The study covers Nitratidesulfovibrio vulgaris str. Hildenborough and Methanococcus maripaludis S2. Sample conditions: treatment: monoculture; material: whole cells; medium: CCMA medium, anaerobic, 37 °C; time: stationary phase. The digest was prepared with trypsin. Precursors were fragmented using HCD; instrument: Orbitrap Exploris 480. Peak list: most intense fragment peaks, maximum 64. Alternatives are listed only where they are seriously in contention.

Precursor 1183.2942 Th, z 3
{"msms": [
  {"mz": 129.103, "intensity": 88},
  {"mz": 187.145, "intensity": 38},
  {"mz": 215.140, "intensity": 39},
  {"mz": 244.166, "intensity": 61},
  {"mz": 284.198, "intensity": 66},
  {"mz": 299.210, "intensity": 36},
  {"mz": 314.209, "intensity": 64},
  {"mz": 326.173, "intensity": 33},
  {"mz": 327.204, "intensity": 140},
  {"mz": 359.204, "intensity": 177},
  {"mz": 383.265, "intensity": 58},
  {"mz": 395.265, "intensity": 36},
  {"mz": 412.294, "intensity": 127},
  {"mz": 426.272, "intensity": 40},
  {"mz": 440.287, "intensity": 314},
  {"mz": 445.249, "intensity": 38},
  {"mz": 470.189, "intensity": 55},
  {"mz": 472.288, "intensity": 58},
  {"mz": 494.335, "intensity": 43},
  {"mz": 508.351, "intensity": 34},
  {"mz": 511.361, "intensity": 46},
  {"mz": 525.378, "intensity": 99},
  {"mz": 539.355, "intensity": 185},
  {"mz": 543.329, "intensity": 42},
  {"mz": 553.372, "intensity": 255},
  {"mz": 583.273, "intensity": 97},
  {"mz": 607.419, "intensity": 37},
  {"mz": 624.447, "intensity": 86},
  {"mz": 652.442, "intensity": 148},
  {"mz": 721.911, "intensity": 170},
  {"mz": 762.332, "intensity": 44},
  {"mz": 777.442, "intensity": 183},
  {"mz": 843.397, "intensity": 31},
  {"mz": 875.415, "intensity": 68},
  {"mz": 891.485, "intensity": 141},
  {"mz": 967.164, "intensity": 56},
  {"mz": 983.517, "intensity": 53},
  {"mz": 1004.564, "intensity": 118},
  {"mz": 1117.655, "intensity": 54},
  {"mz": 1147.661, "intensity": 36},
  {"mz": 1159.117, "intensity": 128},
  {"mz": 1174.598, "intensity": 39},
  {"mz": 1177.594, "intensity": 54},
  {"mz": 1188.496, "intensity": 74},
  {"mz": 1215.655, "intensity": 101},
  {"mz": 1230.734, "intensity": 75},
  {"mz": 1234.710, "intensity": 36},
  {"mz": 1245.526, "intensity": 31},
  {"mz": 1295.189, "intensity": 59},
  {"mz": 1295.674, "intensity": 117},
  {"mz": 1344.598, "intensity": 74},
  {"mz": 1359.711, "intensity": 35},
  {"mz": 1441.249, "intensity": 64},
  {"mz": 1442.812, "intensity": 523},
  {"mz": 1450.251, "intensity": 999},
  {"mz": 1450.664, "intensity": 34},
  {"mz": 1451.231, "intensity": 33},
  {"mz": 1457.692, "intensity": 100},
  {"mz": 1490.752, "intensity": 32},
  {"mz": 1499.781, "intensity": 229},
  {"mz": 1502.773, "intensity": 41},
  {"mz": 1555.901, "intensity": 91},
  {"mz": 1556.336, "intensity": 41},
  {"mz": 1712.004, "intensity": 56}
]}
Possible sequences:
  TIVMVASEKPIEQDWMDEAVKLQEELKIFK (prob. 60%)
  none of these (prob. 40%)
Neutral mass: 3546.861 Da
Annotated peaks: 1502.773 y25^2+, 215.140 b2, 314.209 b3, 445.249 b4, 129.103 y1-H2O, 187.145 a2